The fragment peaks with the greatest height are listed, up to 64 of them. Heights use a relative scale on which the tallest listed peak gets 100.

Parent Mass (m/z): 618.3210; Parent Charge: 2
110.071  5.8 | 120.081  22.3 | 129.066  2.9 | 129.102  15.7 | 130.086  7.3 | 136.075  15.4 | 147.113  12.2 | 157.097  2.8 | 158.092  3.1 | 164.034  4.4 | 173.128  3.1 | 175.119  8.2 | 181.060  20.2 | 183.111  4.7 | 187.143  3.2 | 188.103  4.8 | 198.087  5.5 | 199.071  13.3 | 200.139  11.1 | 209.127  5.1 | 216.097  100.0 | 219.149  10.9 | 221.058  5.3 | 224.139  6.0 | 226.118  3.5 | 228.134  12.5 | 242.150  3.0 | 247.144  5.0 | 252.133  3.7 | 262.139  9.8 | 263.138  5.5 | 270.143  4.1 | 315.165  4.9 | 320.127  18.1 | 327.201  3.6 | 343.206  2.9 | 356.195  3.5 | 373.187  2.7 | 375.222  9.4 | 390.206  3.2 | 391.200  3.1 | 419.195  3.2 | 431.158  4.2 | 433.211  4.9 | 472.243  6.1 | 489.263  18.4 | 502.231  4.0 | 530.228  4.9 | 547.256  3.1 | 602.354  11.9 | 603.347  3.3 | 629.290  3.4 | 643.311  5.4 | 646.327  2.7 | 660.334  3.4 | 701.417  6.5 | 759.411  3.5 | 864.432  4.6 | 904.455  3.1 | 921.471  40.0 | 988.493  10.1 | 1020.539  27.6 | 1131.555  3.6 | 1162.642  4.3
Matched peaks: 129.102 = y1-18, 130.086 = y1-17, 147.113 = y1, 157.097 = VG internal, 188.103 = a2, 198.087 = b2-18, 199.071 = b2-17, 200.139 = QV-28 internal, 216.097 = b2, 221.058 = GM(+31.99) internal, 228.134 = QV internal, 262.139 = y2, 315.165 = b3, 320.127 = VGM(+31.99) internal, 327.201 = VLN internal, 375.222 = y3, 419.195 = VGM(+31.99)V internal, 433.211 = GM(+31.99)VL internal, 472.243 = y4-17, 489.263 = y4, 602.354 = y5, 701.417 = y6, 904.455 = y8-17, 921.471 = y8, 1020.539 = y9, 1131.555 = y10-17
What it could be:
  SQVGM(+31.99)VLNLDK: 0.90
Modified residues: dioxidation on M5
Molecular formula: C51H90N14O19S
Cleavages seen: 8 of 10
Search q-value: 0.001
Measured neutral mass: 1234.627 Da
Order not fixed by the main ion series: S1-Q2, G4-M5

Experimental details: The peptides result from digestion with trypsin. MS instrument: Q Exactive | fragmentation: HCD.